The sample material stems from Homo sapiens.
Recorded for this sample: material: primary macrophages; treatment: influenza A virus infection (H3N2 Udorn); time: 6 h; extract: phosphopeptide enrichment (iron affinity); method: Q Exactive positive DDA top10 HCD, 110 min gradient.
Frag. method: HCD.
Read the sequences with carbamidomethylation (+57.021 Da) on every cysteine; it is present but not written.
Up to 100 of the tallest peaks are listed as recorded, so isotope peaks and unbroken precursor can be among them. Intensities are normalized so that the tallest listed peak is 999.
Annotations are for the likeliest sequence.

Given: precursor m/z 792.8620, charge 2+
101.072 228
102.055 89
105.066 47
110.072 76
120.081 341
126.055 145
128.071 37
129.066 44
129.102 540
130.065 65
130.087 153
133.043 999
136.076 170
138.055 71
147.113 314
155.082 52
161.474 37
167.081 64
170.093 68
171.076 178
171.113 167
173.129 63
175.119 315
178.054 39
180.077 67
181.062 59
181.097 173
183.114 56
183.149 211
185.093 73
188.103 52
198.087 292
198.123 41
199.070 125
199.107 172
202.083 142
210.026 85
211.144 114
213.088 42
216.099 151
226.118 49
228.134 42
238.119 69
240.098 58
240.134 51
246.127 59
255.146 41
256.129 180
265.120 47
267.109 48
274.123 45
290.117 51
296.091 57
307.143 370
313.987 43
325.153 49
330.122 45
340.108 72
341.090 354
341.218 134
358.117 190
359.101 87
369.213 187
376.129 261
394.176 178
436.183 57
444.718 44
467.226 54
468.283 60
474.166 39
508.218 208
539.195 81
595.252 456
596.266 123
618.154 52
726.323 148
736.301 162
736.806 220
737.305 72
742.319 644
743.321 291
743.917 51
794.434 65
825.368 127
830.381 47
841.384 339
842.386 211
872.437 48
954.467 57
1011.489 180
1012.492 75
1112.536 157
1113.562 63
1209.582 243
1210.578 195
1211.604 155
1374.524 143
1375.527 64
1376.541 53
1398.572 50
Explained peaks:
ion	m/z
y1	147.113
y2	307.143
y3	394.176
y4	508.218
y5	595.252
y6	742.319
y7	841.384
y8	954.467
y9	1011.489
y10	1112.536
y11	1209.582
b2	216.099
b3	376.129
y1-H2O	129.102
y1-NH3	130.087
y2-NH3	290.117
b2-H2O	198.087
b2-NH3	199.070
b3-H2O	358.117
b3-NH3	359.101
b7-H2O	726.323
a1	101.072
a2	188.103
internal-PTG-H2O	238.119
internal-PTG	256.129
internal-PTGL	369.213
internal-FSNS	436.183
internal-PTGLV	468.283
imm F	120.081
imm C(cam)	133.043
y6 isotope	743.321
y7 isotope	842.386
y9 isotope	1012.492
y11 isotope	1210.578
Matches:
1) QSCPTGLVFSNSCK	secure, 99%
Modifications: only the fixed ones
Mass error: +1.4 ppm
Source protein: Chitotriosidase-1 (CHIT1, Q13231)